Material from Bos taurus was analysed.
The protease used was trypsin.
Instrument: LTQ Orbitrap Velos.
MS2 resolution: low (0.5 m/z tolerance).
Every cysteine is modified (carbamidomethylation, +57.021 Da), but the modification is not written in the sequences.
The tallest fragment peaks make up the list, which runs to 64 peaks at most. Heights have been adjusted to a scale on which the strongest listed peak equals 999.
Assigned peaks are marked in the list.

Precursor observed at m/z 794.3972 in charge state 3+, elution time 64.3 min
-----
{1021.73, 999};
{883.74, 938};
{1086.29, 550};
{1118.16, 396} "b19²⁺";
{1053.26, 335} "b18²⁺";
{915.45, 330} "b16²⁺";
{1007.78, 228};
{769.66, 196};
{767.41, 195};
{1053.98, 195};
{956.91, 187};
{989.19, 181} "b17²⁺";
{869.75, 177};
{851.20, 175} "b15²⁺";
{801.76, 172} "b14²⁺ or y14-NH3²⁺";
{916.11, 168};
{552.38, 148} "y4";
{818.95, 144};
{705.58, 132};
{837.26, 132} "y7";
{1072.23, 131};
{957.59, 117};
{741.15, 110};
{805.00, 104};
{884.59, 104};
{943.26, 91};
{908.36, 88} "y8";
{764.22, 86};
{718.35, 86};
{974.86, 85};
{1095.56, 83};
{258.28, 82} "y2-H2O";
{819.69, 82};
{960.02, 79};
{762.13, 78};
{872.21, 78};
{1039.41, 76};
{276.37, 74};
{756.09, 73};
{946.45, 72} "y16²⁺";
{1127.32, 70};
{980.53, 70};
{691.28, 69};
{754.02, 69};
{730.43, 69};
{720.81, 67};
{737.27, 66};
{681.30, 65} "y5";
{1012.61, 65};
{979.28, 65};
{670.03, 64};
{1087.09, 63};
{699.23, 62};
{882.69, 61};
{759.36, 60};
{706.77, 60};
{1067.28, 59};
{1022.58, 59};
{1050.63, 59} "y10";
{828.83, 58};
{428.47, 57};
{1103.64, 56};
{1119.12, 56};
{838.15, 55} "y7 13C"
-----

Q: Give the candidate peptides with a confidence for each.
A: GRM(+15.99)ECIRWLLAAAGVEFEEK
Confidence in the match: high, 99%

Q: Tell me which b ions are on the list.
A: b15, b16, b17, b18 and b19.